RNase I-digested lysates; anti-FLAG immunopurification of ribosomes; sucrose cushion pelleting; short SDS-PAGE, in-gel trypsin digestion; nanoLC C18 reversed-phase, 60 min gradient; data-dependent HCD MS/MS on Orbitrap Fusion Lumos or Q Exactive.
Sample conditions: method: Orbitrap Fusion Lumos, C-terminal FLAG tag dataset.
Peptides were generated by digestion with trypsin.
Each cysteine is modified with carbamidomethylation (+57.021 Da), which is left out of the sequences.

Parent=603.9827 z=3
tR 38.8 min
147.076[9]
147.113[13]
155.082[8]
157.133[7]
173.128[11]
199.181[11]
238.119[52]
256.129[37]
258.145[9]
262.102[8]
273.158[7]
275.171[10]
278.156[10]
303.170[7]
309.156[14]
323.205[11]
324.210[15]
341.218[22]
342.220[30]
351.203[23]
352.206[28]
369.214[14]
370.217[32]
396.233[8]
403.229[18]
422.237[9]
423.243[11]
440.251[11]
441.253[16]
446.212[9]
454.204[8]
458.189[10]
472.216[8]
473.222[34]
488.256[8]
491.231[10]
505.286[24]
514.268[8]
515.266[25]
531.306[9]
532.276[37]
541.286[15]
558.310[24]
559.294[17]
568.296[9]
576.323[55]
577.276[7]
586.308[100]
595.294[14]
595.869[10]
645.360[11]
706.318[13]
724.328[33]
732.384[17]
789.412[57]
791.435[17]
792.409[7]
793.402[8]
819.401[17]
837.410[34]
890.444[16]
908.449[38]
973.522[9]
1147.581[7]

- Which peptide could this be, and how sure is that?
  ETNHLEIALGSIEGAQK (prob. 0.99)

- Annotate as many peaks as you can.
  m/z 147.11: y1 +K
m/z 275.17: y2 +Q
m/z 403.23: y4 +GA
m/z 532.28: y5 +E
m/z 645.36: y6 +I
m/z 732.38: y7 +S
m/z 789.41: y8 +G
m/z 973.52: y10 +AL
m/z 595.29: b5
m/z 724.33: b6 +E
m/z 837.41: b7 +I
m/z 908.45: b8 +A
m/z 258.15: y2-NH3
m/z 514.27: y5-H2O
m/z 577.28: b5-H2O
m/z 706.32: b6-H2O
m/z 819.40: b7-H2O
m/z 890.44: b8-H2O
m/z 446.21: b8-NH3^2
m/z 1147.58: b11-H2O